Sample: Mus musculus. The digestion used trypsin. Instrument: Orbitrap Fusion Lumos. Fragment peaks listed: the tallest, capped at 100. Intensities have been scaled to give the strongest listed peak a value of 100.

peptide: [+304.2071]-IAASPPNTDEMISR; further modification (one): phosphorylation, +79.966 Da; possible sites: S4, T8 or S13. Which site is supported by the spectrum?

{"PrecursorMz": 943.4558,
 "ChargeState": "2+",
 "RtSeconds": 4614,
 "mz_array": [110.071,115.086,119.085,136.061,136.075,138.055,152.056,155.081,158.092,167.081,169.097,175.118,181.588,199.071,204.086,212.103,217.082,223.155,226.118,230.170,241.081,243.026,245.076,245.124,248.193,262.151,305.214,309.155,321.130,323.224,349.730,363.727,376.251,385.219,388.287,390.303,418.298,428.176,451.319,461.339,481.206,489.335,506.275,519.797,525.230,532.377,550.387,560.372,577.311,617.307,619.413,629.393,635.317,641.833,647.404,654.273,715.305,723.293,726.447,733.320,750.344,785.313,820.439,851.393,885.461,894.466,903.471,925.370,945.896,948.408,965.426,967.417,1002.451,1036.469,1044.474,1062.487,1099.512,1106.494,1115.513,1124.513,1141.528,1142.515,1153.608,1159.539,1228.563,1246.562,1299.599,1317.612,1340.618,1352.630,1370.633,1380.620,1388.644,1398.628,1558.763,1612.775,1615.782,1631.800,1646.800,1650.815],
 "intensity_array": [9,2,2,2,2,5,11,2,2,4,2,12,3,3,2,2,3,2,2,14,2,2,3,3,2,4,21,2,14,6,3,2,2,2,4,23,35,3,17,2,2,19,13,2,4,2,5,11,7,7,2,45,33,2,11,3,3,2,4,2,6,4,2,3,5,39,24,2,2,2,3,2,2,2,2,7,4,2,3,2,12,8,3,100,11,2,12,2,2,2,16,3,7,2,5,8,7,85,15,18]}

For y7 at 851.393, y9 at 1062.487 and y10 at 1159.539, S4 gives a match and placement on T8 gives none. Take y4 at 506.275, y5 at 635.317 and y10 at 1159.539: this evidence fits S4 and not S13. The site of modification is S4; the peptide is [+304.2071]-IAAS[+79.9663]PPNTDEMISR.

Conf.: 0.99
Assigned peaks: [(175.118, "y1"), (262.151, "y2"), (506.275, "y4"), (635.317, "y5"), (750.344, "y6"), (851.393, "y7"), (965.426, "y8"), (1062.487, "y9"), (1159.539, "y10"), (418.298, "b1"), (489.335, "b2"), (560.372, "b3"), (158.092, "y1-NH3"), (245.124, "y2-NH3"), (617.307, "y5-H2O"), (733.320, "y6-NH3"), (948.408, "y8-NH3"), (1044.474, "y9-H2O"), (1141.528, "y10-H2O"), (1142.515, "y10-NH3"), (1228.563, "y11-H3PO4"), (1299.599, "y12-H3PO4"), (1370.633, "y13-H3PO4"), (629.393, "b4-H3PO4"), (726.447, "b5-H3PO4"), (903.471, "b6-H2O"), (1153.608, "b9-H3PO4"), (390.303, "a1"), (461.339, "a2"), (532.377, "a3"), (894.466, "p-H3PO4(2+)"), (199.071, "int(TD-H2O)"), (212.103, "int(PN)"), (217.082, "int(TD)"), (245.076, "int(DE)"), (309.155, "int(PPN)"), (428.176, "int(PNTD)"), (525.230, "int(PPNTD)"), (654.273, "int(PPNTDE)"), (305.214, "tag ion")]